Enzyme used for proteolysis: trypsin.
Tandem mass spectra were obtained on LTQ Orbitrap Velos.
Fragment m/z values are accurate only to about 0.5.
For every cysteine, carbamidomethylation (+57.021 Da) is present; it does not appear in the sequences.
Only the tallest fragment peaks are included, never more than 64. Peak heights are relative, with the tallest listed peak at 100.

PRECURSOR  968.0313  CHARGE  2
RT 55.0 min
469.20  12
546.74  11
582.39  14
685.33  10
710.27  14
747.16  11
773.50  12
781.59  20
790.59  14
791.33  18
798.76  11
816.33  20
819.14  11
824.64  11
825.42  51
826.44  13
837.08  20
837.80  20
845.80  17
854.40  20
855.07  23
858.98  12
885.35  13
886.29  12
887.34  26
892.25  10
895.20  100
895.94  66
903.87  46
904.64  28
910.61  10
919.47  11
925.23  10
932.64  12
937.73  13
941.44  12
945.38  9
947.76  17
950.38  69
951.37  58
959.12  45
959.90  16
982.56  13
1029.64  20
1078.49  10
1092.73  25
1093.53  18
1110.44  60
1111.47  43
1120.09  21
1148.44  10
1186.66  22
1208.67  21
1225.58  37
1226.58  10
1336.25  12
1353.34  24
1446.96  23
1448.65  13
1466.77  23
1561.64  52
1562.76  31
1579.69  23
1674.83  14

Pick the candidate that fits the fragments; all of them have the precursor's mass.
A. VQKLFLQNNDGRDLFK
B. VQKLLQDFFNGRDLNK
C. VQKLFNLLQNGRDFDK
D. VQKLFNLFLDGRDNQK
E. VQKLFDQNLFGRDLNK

VQKLLQDFFNGRDLNK (B). Matching the b and y ions to the spectrum gives 7 for A, 19 for B, 9 for C, 10 for D and 12 for E.

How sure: 99%
Peak identities: 469.20 -> b4 | 582.39 -> b5 | 685.33 -> y6-NH3 | 710.27 -> b6 | 790.59 -> y13^2 | 816.33 -> y7 | 825.42 -> b7 | 826.44 -> b7 iso1 | 854.40 -> y14^2 | 895.20 -> b15^2 | 945.38 -> y8-H2O | 959.12 -> parent-H2O^2 | 1110.44 -> y9 | 1111.47 -> y9 iso1 | 1225.58 -> y10 | 1226.58 -> y10 iso1 | 1353.34 -> y11 | 1448.65 -> y12-H2O | 1466.77 -> y12 | 1561.64 -> b13 | 1562.76 -> b13 iso1 | 1579.69 -> y13 | 1674.83 -> b14